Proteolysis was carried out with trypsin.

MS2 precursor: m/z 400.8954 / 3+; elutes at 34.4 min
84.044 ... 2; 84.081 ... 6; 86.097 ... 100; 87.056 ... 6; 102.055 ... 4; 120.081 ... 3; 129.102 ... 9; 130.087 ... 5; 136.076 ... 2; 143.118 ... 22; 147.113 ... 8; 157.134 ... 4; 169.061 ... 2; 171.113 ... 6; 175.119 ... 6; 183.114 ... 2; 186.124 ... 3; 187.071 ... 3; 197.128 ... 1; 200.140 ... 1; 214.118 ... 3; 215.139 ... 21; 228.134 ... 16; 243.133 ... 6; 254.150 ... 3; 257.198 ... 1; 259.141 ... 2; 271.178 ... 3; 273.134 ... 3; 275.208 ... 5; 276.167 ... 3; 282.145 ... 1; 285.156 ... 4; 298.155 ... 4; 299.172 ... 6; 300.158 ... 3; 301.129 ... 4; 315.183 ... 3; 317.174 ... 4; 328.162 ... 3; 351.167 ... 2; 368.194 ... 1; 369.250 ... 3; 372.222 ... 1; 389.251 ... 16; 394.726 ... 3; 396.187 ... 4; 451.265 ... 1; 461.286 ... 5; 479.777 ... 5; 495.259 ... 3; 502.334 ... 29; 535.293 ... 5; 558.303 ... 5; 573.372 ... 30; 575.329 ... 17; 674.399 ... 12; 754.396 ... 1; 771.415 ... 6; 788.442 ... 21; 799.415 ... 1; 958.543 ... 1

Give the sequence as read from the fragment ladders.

The precursor at m/z 400.8954 with charge 3+ has a neutral mass of 1199.664 Da.

y ladder from the C-terminus, baseline water + proton = 19.018:
y1 147.113: +128.095 = K
y2 275.208: +128.095 = K
y3 461.286: +186.078 = W
y4 575.329: +114.043 = N
y5 674.399: +99.070 = V
y6 788.442: +114.043 = N
y8 958.543: +170.101 = a gap that fits A + V, or G + L/I (order open)
Remaining mass between the last y ion and MH+: 242.13 = a gap that fits E + L/I, or K + N (order open)

Reading the b ions from the N-terminus, with a proton (1.007) as the start:
b2 243.133: +242.126 = a gap that fits E + L/I, or K + N (order open)
b3 300.158: +57.025 = G

The complement of y 788.442 lies 113.08 from b 300.158: L/I

Sequence with mass gaps: [242.126 Da]GLNVNWKK. L stands for leucine or isoleucine, which have the same mass.

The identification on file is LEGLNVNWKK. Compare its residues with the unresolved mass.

LE weighs 242.127, for the gap of 242.126.
Total: 1199.666 Da calculated, 1199.664 Da from the precursor.

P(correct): 99%
Ions assigned: Imm-E-H2O at 84.044, Imm-K-NH3 at 84.081, Imm-L/I at 86.097, Imm-N at 87.056, Imm-E at 102.055, y1-H2O at 129.102, y1-NH3 at 130.087, internal GL-CO at 143.118, y1 at 147.113, internal EG-H2O at 169.061, internal GL at 171.113, internal NV-CO at 186.124, internal EG at 187.071, internal LN-CO at 200.140, internal NV at 214.118, a2 at 215.139, internal LN at 228.134, b2 at 243.133, y2-H2O at 257.198, internal NW-CO at 273.134, y2 at 275.208, b3-H2O at 282.145, internal GLN at 285.156, b3 at 300.158, internal NW at 301.129, internal WK at 315.183, internal NVN at 328.162, y6(2+) at 394.726, y7(2+) at 451.265, y3 at 461.286, y8(2+) at 479.777, y9-H2O(2+) at 535.293, y4-NH3 at 558.303, y4 at 575.329, y5 at 674.399, y6-NH3 at 771.415, y6 at 788.442, y8 at 958.543